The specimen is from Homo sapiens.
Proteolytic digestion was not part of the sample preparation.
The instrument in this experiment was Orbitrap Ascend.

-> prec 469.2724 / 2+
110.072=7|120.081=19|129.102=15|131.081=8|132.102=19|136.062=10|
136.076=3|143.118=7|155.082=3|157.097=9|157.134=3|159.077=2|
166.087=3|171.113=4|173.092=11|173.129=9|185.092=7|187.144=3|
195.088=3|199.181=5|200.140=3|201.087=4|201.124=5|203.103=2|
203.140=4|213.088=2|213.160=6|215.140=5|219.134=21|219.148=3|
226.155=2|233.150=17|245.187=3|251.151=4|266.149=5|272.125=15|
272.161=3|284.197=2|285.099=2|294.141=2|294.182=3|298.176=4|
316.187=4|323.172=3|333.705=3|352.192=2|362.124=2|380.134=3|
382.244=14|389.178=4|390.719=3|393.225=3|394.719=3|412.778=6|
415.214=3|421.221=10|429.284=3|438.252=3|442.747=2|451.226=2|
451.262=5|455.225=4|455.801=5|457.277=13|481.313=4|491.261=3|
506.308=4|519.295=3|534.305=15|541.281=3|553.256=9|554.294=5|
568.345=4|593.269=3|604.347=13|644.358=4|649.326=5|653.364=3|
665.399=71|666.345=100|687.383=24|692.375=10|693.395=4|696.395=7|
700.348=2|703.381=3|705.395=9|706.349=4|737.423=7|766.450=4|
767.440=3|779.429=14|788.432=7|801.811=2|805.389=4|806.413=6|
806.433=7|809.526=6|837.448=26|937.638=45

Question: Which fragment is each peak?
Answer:
y1	132.102
y2	233.150
b2	200.140
b5	457.277
b6	604.347
b7	705.395
y2-H2O	215.140
y3-H2O	316.187
b7-H2O	687.383
b8-H2O	788.432
b8-H2O++	394.719
a5	429.284
F immonium	120.081

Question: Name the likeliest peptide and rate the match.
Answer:
1) KATGVFTTL [99%]
Apparently also in the isolation window: VGDPSVHLL, charge 2, m/z 468.76; its peaks: b2 157.097, y2 245.187, b3 272.125, y3 382.244, y4 481.313, y5 568.345, y6 665.399, y8 837.448